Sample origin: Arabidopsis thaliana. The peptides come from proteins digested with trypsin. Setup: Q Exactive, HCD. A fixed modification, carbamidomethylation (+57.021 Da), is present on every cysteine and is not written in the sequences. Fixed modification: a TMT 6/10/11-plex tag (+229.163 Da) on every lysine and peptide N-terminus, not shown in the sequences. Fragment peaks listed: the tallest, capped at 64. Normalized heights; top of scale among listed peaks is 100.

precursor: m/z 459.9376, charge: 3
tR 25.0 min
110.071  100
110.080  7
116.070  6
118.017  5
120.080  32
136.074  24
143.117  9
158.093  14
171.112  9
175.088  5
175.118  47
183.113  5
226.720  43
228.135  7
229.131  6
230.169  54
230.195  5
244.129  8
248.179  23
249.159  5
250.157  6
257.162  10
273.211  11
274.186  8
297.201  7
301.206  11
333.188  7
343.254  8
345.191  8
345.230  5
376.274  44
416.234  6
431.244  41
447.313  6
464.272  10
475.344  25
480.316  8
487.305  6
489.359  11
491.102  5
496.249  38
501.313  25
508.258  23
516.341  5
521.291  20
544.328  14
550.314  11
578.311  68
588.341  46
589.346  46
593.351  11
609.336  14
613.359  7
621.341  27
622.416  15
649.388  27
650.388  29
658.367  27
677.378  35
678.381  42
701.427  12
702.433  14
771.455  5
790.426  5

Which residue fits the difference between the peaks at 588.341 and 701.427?
The residue matching the gap of 113.086 is leucine or isoleucine (L/I), residue mass 113.084.

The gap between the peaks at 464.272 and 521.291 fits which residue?
It works out to 57.019, which fits glycine (G) (residue mass 57.021).

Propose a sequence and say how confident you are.
AYGGVLSGVAVR
Confidence: 99%

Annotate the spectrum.
y1 (175.118) | y2 (274.186) | y5 (501.313) | y6 (588.341) | y7 (701.427) | b1 (301.206) | b2 (464.272) | b3 (521.291) | b4 (578.311) | b5 (677.378) | y1-NH3 (158.093) | y2-NH3 (257.162) | a1 (273.211) | a4 (550.314) | a5 (649.388) | int GVA (228.135) | int SGV (244.129) | immonium Y (136.074) | intact tag (230.169)

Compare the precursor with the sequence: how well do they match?
The calculated m/z equals 459.9399; accordingly, the error equals -5.0 ppm.

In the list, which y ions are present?
y1, y2, y5, y6 and y7.

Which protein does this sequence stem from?
Large ribosomal subunit protein eL34x (RPL34C, Q9LJW6), residues 77 to 88; number of other genes with the same peptide: 1.

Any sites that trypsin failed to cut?
None present.